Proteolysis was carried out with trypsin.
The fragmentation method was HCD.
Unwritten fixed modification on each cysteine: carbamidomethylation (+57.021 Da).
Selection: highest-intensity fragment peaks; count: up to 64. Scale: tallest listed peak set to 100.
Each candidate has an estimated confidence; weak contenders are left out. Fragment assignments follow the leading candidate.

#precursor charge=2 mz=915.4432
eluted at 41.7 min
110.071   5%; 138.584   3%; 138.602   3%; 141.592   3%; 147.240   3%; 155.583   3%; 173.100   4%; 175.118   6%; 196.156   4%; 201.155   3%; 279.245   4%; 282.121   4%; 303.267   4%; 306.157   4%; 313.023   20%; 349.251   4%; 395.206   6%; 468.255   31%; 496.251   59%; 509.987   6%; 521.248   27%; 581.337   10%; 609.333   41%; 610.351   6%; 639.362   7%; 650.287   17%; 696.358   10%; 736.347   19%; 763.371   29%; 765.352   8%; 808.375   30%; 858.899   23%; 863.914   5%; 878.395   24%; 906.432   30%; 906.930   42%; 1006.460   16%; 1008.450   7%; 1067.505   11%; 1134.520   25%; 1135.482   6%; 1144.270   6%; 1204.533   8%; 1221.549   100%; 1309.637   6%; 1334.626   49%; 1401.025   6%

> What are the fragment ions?
110.071: imm H | 175.118: y1 | 306.157: y2 | 468.255: a5 | 496.251: b5 | 521.248: y4 | 581.337: a6 | 609.333: b6 | 650.287: y5 | 696.358: b7 | 736.347: y12^2 | 763.371: y6 | 808.375: y14^2 | 858.899: y15^2 | 878.395: y7 | 906.432: parent-H2O^2 | 906.930: parent-NH3^2 | 1006.460: y8 | 1067.505: b10 | 1134.520: y9 | 1204.533: y10-NH3 | 1221.549: y10 | 1309.637: b12 | 1334.626: y11

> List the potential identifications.
ITSGHLSQQDLESQMR
Confidence: 99%

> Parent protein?
Serine/threonine-protein kinase ULK4 (ULK4, Q96C45), residues 395 to 410.

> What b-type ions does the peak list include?
b5, b6, b7, b10 and b12.

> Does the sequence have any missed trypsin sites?
No missed sites.